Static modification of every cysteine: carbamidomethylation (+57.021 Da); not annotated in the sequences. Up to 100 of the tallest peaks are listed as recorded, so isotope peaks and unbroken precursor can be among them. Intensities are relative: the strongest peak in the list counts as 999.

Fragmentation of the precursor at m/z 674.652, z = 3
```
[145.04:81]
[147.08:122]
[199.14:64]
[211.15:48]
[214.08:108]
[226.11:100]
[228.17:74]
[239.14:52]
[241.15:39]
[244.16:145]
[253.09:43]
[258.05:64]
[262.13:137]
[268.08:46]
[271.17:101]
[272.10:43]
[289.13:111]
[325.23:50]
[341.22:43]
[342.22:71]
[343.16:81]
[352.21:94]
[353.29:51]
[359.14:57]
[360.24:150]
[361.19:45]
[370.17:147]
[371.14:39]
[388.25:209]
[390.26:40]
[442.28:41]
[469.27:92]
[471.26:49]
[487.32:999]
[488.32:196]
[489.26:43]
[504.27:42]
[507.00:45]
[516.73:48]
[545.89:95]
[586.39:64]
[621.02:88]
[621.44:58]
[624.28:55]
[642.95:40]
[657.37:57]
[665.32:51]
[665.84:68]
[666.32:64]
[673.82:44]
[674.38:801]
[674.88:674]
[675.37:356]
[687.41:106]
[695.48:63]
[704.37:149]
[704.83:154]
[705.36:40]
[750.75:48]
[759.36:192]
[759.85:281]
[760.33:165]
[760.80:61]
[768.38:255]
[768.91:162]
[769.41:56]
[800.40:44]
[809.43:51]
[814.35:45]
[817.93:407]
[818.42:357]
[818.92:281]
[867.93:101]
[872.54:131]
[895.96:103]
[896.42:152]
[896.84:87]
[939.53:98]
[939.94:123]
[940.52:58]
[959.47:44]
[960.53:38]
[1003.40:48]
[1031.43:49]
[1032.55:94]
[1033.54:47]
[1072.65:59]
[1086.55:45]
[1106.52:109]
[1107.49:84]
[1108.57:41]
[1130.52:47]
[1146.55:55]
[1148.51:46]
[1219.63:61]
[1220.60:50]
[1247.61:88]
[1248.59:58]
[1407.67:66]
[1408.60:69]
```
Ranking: {"GSSGVVQCTNCGQTVPKDK": "99%"}
Mods: only the fixed ones
Monoisotopic mass: 2020.9306 Da
Intensity explained: 39%
Bond coverage: 14 of 18
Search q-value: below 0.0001
Protein's organism: Nitrosopumilus maritimus
Neutral mass: 2020.934 Da
Residues whose order the peaks leave open: G1-S2, V6-Q7, G12-Q13, V15-P16
Marked peaks: 145.04 [b(2)], 147.08 [y(1)], 214.08 [b(3)-H2O], 262.13 [y(2)], 271.17 [b(4)-H2O], 289.13 [b(4)], 360.24 [a(5)], 370.17 [b(5)-H2O], 371.14 [b(5)-H2O isotope], 388.25 [b(5)], 390.26 [y(3)], 469.27 [b(6)-H2O or y(4)-H2O], 487.32 [y(4) or b(6)], 516.73 [y(9)++], 545.89 [y(14)+++], 586.39 [y(5)], 624.28 [y(11)++], 687.41 [y(6)], 704.37 [y(12)++], 759.36 [b(15)-H2O++ or y(13)-H2O++], 768.38 [y(13)++ or b(15)++], 817.93 [y(14)++], 872.54 [y(8)], 896.42 [y(16)++], 939.94 [y(17)++], 1032.55 [y(9)], 1033.54 [y(9) isotope], 1146.55 [y(10)], 1247.61 [y(11)], 1248.59 [y(11) isotope], 1407.67 [y(12)]

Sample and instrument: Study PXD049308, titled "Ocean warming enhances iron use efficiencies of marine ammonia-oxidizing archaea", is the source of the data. Sampled organism(s): Nitrosopumilus maritimus SCM1. Experimental condition: strain: SCM1; material: whole cells; medium: trace metal clean medium with 1 mM ammonia. Cleavage enzyme: trypsin. The mass spectrometer was Orbitrap Fusion. Low-resolution MS/MS; allow 0.5 m/z on fragment masses.